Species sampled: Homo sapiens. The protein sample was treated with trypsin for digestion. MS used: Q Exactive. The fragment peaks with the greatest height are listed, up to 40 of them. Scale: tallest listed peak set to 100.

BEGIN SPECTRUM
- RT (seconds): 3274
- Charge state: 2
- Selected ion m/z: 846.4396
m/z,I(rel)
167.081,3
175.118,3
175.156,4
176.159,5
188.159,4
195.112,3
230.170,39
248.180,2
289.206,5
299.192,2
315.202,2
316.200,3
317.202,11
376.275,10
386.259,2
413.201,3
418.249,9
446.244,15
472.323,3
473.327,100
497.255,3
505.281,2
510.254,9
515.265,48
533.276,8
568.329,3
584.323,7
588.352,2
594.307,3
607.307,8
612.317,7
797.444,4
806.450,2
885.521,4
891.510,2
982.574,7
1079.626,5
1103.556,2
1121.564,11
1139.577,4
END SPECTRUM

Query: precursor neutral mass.
Take the m/z, subtract 1.00728, multiply what remains by 2, and you get 1690.865 Da.

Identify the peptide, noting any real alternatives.
(tmt)-SES(ph)PPPLSDPK(tmt)
Match confidence: secure
Alternatives: none

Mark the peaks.
195.11: int. PP
230.17: tag ion
289.21: a1
317.20: b1
376.28: y1
413.20: int. PLSD
418.25: a2
446.24: b2
473.33: y2
510.25: int. PPLSD
515.27: b3-H3PO4
588.35: y3
607.31: int. PPPLSD
612.32: b4-H3PO4
797.44: precursor-H3PO4²⁺
885.52: y6
982.57: y7
1079.63: y8
1121.56: b9-H3PO4

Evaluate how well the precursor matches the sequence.
Expected m/z 846.4365; deviation +3.7 ppm.

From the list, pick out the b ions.
b1 and b2.

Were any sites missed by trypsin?
No site was missed.

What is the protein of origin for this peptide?
Bromodomain-containing protein 3 (BRD3, Q15059), residues 261 to 271.